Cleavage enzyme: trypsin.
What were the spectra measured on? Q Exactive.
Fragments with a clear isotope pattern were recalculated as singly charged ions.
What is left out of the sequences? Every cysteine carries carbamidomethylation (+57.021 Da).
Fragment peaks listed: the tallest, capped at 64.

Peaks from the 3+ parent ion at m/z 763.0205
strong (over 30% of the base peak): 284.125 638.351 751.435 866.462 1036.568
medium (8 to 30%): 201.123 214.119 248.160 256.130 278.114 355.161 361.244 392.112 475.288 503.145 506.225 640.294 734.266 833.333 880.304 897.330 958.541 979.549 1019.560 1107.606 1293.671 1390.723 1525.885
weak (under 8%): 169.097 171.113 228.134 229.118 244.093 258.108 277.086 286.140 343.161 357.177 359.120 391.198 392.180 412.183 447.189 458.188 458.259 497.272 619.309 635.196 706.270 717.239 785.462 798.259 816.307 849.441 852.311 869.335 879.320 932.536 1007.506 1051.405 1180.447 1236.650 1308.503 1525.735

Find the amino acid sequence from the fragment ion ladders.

The precursor ion (m/z 763.0205, charge 3+) has a neutral mass of 2286.040 Da.

y ladder as read from the C-terminus, with water plus a proton (19.018) as the base:
y2 248.160: +229.142 = a gap that fits K + T (order open)
y3 361.244: +113.084 = L/I
y4 475.288: +114.044 = N
y5 638.351: +163.063 = Y
y6 751.435: +113.084 = L/I
y7 866.462: +115.027 = D
y8 979.549: +113.087 = L/I
y9 1036.568: +57.019 = G
y10 1107.606: +71.038 = A
y11 1236.650: +129.044 = E
y12 1293.671: +57.021 = G
y13 1390.723: +97.052 = P
Taking the last y ion from MH+ leaves 896.32 = a stretch that the mass alone does not identify

b series, reading in from the N-terminus, initial value a proton (1.007):
b2 214.119: +213.112 = a gap that fits G + R, or N + V (order open)
b3 343.161: +129.042 = E
b4 458.188: +115.027 = D
b6 734.266: +276.078 = a gap that fits E + M(+15.99) (order open)
b7 897.330: +163.064 = Y
b9 1051.405: +154.075 = a gap that fits G + P (order open)
b10 1180.447: +129.042 = E
b? 1308.503: +128.056 = a gap that fits Q, or A + G (order open)

These singly charged ions give only part of the sequence: [gap 213.112]ED[gap 276.078]YPGEAGLDLYNL[gap 229.142]. L is written for L/I.

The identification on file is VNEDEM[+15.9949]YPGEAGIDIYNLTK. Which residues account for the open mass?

Gap 213.112 -> VN (213.111)
Gap 276.078 -> EM[+15.9949] (276.078)
Gap 229.142 -> TK (229.143)
Total: 2286.036 Da calculated, 2286.040 Da from the precursor.

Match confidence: 99%
Identified fragments:
- GI internal, 171.113
- ID-28 internal, 201.123
- b2, 214.119
- NL internal, 228.134
- ID internal, 229.118
- NE internal, 244.093
- y2, 248.160
- GEA internal, 258.108
- EM[+15.9949] internal, 277.086
- YN internal, 278.114
- PGE internal, 284.125
- GID internal, 286.140
- b3, 343.161
- PGEA internal, 355.161
- AGID internal, 357.177
- NED internal, 359.120
- y3, 361.244
- IYN internal, 391.198
- DEM[+15.9949] internal, 392.112
- DIY internal, 392.180
- PGEAG internal, 412.183
- YPGE internal, 447.189
- b4, 458.188
- y4-17, 458.259
- y4, 475.288
- DIYN internal, 506.225
- y5, 638.351
- a6, 706.270
- b6-17, 717.239
- b6, 734.266
- y6, 751.435
- b7-64, 833.333
- y7-17, 849.441
- y7, 866.462
- a7, 869.335
- b7-18, 879.320
- b7-17, 880.304
- b7, 897.330
- y8, 979.549
- y9, 1036.568
- b9, 1051.405
- y10, 1107.606
- b10, 1180.447
- y11, 1236.650
- y12, 1293.671
- b12, 1308.503
- y13, 1390.723